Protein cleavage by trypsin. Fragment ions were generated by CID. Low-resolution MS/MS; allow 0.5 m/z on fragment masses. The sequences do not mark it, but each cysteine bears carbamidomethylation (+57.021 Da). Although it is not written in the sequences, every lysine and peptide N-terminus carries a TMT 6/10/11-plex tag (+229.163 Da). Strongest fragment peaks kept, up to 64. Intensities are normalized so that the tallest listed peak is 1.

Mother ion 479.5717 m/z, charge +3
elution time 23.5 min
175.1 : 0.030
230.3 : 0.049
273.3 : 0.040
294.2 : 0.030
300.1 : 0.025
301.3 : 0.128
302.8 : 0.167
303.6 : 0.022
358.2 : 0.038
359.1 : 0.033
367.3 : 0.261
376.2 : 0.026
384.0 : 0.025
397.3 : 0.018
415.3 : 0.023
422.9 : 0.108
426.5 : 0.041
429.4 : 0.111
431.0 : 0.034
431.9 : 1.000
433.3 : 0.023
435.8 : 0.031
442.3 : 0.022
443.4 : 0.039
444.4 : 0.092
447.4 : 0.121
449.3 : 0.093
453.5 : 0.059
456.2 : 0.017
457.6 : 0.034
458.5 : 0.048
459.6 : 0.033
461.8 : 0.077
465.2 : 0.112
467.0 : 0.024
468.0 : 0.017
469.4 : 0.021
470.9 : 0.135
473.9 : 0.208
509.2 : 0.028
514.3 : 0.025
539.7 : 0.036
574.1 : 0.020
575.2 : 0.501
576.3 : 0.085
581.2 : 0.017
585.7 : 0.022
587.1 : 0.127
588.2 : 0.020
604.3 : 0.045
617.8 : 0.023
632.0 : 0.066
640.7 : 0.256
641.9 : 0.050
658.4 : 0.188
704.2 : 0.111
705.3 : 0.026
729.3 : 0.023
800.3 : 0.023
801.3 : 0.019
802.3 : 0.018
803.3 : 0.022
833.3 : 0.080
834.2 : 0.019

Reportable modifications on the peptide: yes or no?
No, none to report.

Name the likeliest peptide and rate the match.
ETDEELCRR
ID confidence: 0.99
Lower-ranked matches: none

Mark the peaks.
175.1 -> y1 | 604.3 -> y4 | 302.8 -> y4^2+ | 367.3 -> y5^2+ | 431.9 -> y6^2+ | 539.7 -> y8^2+ | 575.2 -> b3 | 704.2 -> b4 | 833.3 -> b5 | 576.3 -> b3 13C | 705.3 -> b4 13C | 834.2 -> b5 13C

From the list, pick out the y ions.
y1, y4, y5, y6 and y8.

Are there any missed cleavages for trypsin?
1; cleavage was missed after R8.

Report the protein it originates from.
Na(+)/H(+) exchange regulatory cofactor NHE-RF2 (Nherf2, Q9JHL1), residues 91 to 99.

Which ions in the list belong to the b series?
b3, b4 and b5.